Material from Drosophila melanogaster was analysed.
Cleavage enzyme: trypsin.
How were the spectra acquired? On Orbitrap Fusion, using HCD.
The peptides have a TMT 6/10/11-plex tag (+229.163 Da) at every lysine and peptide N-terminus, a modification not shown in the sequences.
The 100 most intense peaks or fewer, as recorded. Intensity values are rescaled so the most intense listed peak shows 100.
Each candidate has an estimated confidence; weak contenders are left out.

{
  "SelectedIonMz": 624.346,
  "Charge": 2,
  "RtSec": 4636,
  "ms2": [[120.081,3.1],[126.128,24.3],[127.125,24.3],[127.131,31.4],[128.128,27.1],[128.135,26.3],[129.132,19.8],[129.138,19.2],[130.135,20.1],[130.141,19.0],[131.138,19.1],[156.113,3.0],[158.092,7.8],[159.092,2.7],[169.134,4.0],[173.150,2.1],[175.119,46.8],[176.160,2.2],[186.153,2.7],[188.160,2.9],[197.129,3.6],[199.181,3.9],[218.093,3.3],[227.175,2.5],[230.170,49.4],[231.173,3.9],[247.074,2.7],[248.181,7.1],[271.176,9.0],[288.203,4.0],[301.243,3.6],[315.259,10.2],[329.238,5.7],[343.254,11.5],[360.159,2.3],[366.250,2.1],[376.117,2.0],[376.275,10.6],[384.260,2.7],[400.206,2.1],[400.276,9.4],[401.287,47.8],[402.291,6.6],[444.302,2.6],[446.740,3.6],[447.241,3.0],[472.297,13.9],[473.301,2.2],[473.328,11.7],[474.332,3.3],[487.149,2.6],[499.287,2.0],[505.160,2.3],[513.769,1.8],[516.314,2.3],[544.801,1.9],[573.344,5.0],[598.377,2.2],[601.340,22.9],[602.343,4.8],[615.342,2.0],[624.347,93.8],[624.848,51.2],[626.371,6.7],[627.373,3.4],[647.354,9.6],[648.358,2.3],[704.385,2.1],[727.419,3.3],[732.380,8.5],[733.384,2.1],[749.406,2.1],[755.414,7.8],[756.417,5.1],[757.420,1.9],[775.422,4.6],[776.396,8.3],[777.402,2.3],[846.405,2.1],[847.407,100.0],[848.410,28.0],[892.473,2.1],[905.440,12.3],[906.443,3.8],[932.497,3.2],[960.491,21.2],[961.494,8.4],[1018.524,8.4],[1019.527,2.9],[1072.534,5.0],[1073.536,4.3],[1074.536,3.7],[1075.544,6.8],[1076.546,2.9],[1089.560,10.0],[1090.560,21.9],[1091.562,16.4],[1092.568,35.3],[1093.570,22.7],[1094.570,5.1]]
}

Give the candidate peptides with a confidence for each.
LEEMDLLR
Chance of being right: 99%
Not ruled out: none

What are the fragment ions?
tag reporter	126.13
tag reporter	127.13
tag reporter	127.13
tag reporter	128.13
tag reporter	128.14
tag reporter	129.13
tag reporter	129.14
tag reporter	130.14
tag reporter	130.14
tag reporter	131.14
y1-NH3	158.09
y1	175.12
int LL-CO	199.18
int LL	227.18
intact tag	230.17
intact tag isotope	231.17
int MD	247.07
y2-NH3	271.18
y2	288.20
a1	315.26
b1	343.25
int MDL	360.16
int EMD	376.12
y3-NH3	384.26
y3	401.29
y3 isotope	402.29
a2	444.30
b2	472.30
b2 isotope	473.30
y4-NH3	499.29
int EEMD	505.16
y4	516.31
a3	573.34
b3	601.34
b3 isotope	602.34
precursor-H2O^2+	615.34
precursor^2+	624.35
precursor^2+ isotope	624.85
y5	647.35
y5 isotope	648.36
a4	704.39
b4	732.38
b4 isotope	733.38
y6	776.40
y6 isotope	777.40
b5	847.41
b5 isotope	848.41
y7	905.44
y7 isotope	906.44
a6	932.50
b6	960.49
b6 isotope	961.49